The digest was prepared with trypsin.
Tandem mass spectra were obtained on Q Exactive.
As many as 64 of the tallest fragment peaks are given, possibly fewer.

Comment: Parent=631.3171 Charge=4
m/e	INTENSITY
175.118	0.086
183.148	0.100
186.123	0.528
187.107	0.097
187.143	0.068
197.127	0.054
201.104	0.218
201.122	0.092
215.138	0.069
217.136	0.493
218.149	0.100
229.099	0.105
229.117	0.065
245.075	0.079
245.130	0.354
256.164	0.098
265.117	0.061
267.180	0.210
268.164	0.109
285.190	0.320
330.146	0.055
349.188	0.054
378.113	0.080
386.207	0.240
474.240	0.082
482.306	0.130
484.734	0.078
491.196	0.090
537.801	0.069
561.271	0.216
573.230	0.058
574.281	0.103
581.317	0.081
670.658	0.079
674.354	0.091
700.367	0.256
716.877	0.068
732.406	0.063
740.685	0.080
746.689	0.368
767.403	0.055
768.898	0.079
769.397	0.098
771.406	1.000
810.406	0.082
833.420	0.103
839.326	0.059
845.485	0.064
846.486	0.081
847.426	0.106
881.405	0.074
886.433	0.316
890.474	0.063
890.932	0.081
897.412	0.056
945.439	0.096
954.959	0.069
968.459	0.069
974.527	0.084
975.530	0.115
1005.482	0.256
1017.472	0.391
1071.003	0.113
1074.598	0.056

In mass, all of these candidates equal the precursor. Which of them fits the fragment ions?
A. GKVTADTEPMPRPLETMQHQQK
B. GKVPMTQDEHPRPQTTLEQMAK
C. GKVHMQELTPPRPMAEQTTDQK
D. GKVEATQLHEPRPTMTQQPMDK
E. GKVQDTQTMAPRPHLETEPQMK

GKVPMTQDEHPRPQTTLEQMAK, listed as B. Match counts for b and y ions: 4 for A, 13 for B, 4 for C, 3 for D and 4 for E.

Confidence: confident, 99%
Identified fragments:
186.123,b2
201.122,y2-NH3
218.149,y2
267.180,b3-H2O
268.164,b3-NH3
285.190,b3
330.146,PMT internal
349.188,y3
573.230,PMTQD internal
670.658,y17^3
700.367,y12^2
746.689,y19^3
768.898,y13^2
769.397,y13^2 13C
833.420,y14^2
890.932,y15^2
954.959,y16^2
1005.482,y17^2
1071.003,y18^2